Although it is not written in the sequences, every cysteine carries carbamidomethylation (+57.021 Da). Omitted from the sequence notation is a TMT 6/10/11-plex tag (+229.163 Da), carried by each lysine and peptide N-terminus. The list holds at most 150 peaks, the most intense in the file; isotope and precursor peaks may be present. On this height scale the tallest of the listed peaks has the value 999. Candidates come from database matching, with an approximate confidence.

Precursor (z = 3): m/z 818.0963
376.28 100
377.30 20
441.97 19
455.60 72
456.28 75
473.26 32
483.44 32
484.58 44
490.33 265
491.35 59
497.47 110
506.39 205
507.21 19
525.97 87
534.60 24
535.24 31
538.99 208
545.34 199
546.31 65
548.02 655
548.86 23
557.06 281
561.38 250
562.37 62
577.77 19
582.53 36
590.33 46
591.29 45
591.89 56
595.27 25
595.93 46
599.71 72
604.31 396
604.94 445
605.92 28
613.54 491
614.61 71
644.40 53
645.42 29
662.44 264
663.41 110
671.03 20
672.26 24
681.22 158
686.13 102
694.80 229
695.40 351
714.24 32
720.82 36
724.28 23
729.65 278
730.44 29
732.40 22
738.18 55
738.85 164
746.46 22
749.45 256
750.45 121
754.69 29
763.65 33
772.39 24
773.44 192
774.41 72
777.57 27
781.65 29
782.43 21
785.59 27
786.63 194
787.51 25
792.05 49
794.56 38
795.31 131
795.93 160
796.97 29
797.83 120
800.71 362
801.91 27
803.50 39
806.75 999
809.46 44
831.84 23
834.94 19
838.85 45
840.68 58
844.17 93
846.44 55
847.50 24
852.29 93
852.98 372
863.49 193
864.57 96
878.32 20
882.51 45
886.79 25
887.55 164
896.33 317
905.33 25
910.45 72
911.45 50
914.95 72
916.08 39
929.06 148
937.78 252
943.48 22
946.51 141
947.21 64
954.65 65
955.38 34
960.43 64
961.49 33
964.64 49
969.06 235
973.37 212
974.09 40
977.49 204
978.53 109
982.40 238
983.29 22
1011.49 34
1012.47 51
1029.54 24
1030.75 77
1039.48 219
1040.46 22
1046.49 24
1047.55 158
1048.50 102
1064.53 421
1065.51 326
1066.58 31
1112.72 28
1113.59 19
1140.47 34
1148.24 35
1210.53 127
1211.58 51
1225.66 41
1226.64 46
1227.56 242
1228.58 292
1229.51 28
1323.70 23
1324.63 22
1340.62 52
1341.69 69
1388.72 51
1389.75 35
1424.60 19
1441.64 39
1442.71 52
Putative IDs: {"SLDVEHTTLYSNNSTANK": "very high, 99%"}
Formula: C99[13C]8H172N26[15N]2O37 | Mass error: +1.0 ppm | Bond coverage: 14 of 17 | From protein: KAT8 regulatory NSL complex subunit 1 (KANSL1, Q7Z3B3) | Protein's organism: Homo sapiens | Precursor neutral mass: 2451.267 Da
Assigned peaks: {"376.28": "y1+", "377.30": "y1+ 13C", "490.33": "y2+", "491.35": "y2+ 13C", "506.39": "b7++", "545.34": "b3+", "546.31": "b3+ 13C", "557.06": "b8++", "561.38": "y3+", "562.37": "y3+ 13C", "613.54": "b9++", "662.44": "y4+", "663.41": "y4+ 13C", "694.80": "b10++", "738.85": "b11++", "749.45": "y5+", "750.45": "y5+ 13C", "773.44": "b5+", "774.41": "b5+ 13C", "786.63": "b12-H2O++", "795.31": "b12++", "852.29": "b13++", "863.49": "y6+", "864.57": "y6+ 13C", "896.33": "b14++", "910.45": "b6+", "911.45": "b6+ 13C", "946.51": "b15++", "977.49": "y7+", "978.53": "y7+ 13C", "982.40": "b16++", "1011.49": "b7+", "1039.48": "b17++", "1047.55": "y8-NH3+", "1048.50": "y8-NH3+ 13C", "1064.53": "y8+", "1065.51": "y8+ 13C", "1225.66": "b9+", "1227.56": "y9+", "1340.62": "y10+", "1388.72": "b10+", "1389.75": "b10+ 13C"}

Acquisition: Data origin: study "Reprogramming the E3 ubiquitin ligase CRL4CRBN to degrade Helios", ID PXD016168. Sample species: Homo sapiens. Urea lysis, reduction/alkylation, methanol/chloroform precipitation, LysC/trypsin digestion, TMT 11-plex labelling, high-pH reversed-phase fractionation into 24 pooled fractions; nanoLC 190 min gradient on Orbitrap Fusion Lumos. Experimental condition: run type: fraction series; strain: Jurkat; material: cells; health: T-cell acute lymphoblastic leukemia cell line; time: 4 hours; tmt channels: vehicle (DMSO) x3, ALV1 1 µM, ALV2 1 µM; fraction: 6. The protein sample was treated with trypsin for digestion. MS instrument: Orbitrap Fusion Lumos | fragmentation: CID. Low-resolution MS/MS; allow 0.5 m/z on fragment masses.